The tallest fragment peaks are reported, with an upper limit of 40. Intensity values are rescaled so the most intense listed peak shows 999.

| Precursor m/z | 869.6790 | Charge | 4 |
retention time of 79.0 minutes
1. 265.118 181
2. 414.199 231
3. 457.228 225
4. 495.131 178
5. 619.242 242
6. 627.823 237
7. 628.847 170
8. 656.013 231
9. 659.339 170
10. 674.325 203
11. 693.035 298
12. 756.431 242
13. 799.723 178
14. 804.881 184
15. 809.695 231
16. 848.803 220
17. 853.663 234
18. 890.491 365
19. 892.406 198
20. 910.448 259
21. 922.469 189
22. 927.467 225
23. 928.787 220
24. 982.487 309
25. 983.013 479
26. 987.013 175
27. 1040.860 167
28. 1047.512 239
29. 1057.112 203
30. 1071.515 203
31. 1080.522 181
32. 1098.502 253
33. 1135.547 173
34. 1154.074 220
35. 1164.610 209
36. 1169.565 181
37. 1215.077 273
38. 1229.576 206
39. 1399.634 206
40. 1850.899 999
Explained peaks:
m/z 628.847: y12^2
m/z 1850.899: y18
m/z 982.487: y19^2 +L
m/z 693.035: y20^3 +L
m/z 1154.074: y22^2 +N[Deamidated]D
m/z 265.118: b2 +TY
m/z 1169.565: b10
m/z 1399.634: b12 +N[Deamidated]D
m/z 804.881: b14-NH3^2
m/z 457.228: int(N[Deamidated]DLL)
Peptide matches: {"TYTGYHFTVVN[Deamidated]DLLGGGEFFDNTVASLRPAGR": "30%", "TYTGYHFTVVNDLLGGGEFFDN[Deamidated]TVASLRPAGR": "15%"}
Measured neutral mass: 3474.687 Da

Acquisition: Origin (species): Flavobacterium johnsoniae. Recorded for this sample: medium: CYE medium. The protein sample was treated with trypsin for digestion. Instrument for these spectra: timsTOF Pro.